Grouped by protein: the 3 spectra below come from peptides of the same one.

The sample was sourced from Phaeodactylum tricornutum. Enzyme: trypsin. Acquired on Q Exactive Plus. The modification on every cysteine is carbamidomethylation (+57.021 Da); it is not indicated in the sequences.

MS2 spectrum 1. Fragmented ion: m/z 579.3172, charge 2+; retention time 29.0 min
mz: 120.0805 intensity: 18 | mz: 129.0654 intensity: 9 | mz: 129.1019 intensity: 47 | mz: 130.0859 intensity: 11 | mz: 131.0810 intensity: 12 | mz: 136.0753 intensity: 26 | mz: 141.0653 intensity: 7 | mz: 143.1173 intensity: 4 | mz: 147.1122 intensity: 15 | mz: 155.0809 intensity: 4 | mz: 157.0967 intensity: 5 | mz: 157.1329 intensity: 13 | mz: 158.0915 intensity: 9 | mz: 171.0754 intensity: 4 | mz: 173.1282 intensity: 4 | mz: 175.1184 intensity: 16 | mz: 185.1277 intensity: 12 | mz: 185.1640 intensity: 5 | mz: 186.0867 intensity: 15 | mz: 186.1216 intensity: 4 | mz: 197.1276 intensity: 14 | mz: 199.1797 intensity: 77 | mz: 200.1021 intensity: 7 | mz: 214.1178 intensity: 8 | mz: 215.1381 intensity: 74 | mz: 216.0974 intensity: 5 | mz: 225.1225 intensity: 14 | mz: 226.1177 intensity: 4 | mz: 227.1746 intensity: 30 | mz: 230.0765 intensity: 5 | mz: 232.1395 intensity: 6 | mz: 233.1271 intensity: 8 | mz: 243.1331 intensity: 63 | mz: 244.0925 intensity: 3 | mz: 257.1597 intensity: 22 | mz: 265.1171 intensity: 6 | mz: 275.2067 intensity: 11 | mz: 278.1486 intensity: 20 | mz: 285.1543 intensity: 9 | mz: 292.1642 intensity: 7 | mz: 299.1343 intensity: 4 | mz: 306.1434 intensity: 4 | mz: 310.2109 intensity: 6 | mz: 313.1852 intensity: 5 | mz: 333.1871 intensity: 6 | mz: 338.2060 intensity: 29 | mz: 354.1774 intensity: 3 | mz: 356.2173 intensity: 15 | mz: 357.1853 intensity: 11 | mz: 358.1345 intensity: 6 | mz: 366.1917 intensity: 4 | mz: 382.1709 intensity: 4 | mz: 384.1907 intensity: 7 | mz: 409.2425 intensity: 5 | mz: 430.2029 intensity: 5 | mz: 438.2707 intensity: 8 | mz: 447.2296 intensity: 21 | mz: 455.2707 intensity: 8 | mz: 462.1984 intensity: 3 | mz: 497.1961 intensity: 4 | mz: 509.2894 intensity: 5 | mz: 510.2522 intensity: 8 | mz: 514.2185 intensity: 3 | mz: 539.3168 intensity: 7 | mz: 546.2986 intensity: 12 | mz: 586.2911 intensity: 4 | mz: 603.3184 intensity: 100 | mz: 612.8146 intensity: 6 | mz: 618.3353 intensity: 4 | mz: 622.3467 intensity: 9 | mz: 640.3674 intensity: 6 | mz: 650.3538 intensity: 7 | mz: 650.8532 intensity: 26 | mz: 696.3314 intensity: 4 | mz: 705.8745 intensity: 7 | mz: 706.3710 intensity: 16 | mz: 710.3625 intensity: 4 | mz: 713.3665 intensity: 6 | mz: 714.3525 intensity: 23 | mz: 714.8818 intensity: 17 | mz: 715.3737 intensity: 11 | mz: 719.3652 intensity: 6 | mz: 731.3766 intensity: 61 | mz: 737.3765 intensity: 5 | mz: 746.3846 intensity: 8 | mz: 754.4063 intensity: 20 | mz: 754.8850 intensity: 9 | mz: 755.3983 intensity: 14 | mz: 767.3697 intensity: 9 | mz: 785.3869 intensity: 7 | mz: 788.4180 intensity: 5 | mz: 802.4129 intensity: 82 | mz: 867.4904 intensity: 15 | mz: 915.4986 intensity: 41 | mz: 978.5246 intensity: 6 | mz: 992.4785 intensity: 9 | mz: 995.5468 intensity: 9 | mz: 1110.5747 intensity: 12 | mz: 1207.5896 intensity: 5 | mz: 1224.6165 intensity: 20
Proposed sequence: ELLAQGVNTGR
Conf.: 99%
Marked peaks: y6 = 603.3184; y8 = 802.4129; LL-CO internal = 199.1797; a2 = 215.1381; b2 = 243.1331; y7 = 731.3766; GV-CO internal = 129.1019; y9 = 915.4986; LL internal = 227.1746; b3-H2O = 338.2060; y7-NH3 = 714.3525; y4 = 447.2296; y1 = 175.1184; b3 = 356.2173; QG internal = 186.0867; b2-H2O = 225.1225; LA-CO internal = 157.1329; LA internal = 185.1277; y5 = 546.2986; y7-H2O 2+ = 357.1853; y1-NH3 = 158.0915; QGV internal = 285.1543; VN internal = 214.1178; AQ internal = 200.1021; y8-NH3 = 785.3869; y7-H2O = 713.3665; y3 = 333.1871; y2 = 232.1395; b4-H2O = 409.2425; GV internal = 157.0967; NT internal = 216.0974; LAQ internal = 313.1852; y4-NH3 = 430.2029; y7 2+ = 366.1917; VN-CO internal = 186.1216; y6-NH3 = 586.2911

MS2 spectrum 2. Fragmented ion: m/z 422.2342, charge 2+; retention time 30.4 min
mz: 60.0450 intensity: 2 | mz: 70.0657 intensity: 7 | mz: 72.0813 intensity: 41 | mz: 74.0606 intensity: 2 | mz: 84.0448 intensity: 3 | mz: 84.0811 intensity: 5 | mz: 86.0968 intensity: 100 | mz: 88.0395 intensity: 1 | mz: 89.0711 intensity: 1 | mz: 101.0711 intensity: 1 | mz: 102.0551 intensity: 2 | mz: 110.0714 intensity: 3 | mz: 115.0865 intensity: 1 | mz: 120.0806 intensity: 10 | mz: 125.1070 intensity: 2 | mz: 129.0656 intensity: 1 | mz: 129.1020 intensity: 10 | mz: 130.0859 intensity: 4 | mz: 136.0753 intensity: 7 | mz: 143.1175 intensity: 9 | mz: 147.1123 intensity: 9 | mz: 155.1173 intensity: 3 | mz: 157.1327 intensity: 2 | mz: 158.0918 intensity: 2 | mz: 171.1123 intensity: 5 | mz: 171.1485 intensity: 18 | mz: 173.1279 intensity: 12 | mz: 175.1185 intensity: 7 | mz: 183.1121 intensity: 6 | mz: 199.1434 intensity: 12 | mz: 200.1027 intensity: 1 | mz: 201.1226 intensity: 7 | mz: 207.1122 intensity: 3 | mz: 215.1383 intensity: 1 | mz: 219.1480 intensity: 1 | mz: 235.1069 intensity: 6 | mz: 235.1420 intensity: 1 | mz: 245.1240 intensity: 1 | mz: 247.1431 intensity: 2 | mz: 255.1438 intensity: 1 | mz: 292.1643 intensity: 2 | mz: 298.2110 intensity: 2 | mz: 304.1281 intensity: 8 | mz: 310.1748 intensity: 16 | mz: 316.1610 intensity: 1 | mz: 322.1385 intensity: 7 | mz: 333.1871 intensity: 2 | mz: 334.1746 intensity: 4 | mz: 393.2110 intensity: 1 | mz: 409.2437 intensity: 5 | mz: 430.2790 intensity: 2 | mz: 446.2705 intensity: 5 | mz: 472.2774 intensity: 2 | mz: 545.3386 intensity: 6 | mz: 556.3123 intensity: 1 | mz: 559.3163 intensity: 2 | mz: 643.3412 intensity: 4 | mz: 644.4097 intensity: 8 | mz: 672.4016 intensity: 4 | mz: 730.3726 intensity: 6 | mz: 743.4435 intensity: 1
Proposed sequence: LSSFVYK
Conf.: 99%
Marked peaks: imm L/I = 86.0968; imm V = 72.0813; y2 = 310.1748; a2 = 173.1279; y1-H2O = 129.1020; imm F = 120.0806; y1 = 147.1123; SSF-H2O internal = 304.1281; SSF internal = 322.1385; b2 = 201.1226; imm Y = 136.0753; y6 = 730.3726; SF internal = 235.1069; b2-H2O = 183.1121; imm K-NH3 = 84.0811; y3 = 409.2437; SFV internal = 334.1746; y1-NH3 = 130.0859; y5 = 643.3412; SF-CO internal = 207.1122; y2-H2O = 292.1643; imm S = 60.0450; FV internal = 247.1431; y4 = 556.3123; FV-CO internal = 219.1480

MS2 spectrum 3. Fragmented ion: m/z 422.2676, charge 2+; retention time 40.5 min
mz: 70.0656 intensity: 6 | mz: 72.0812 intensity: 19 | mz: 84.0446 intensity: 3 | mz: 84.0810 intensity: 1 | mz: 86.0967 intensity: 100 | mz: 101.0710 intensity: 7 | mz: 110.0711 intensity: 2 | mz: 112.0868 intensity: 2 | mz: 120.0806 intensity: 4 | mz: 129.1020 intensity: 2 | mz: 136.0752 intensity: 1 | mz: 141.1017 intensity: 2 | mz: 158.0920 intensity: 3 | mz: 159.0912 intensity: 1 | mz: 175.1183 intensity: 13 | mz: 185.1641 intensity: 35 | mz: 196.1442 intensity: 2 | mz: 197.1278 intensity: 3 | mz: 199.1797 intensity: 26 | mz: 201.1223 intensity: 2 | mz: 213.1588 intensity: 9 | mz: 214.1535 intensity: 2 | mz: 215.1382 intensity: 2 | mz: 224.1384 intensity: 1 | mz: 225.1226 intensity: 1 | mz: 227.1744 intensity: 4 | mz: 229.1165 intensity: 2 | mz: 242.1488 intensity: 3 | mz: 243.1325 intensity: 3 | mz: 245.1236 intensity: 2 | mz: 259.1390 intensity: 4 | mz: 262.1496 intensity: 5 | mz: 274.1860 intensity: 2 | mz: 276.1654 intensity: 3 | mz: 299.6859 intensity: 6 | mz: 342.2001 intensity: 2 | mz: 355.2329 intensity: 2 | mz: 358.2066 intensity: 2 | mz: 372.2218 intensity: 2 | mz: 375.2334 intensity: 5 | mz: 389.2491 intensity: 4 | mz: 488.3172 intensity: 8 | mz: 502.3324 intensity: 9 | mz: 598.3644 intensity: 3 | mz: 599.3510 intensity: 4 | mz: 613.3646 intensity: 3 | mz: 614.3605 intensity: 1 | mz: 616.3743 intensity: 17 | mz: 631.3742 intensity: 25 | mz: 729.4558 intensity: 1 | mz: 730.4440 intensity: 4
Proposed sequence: LVELLTR
Conf.: 99%
Marked peaks: imm L/I = 86.0967; a2 = 185.1641; LL-CO internal = 199.1797; y5 = 631.3742; imm V = 72.0812; y1 = 175.1183; y4 = 502.3324; b2 = 213.1588; y3 = 389.2491; LL internal = 227.1744; y2-NH3 = 259.1390; y6 = 730.4440; LT-H2O internal = 197.1278; y2 = 276.1654; y5-H2O = 613.3646; imm E-H2O = 84.0446; EL internal = 243.1325; y1-NH3 = 158.0920; LT internal = 215.1382; VE-CO internal = 201.1223; y3-NH3 = 372.2218; VE internal = 229.1165; b3 = 342.2001; imm R-NH3 = 112.0868; EL-H2O internal = 225.1226

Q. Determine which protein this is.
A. PCI domain-containing protein (PHATRDRAFT_522, B7G7V4).

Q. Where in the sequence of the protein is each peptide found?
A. LVELLTR (305-311), LSSFVYK (409-415), ELLAQGVNTGR (501-511).

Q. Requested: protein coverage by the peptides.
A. 25 out of 743 residues (3%).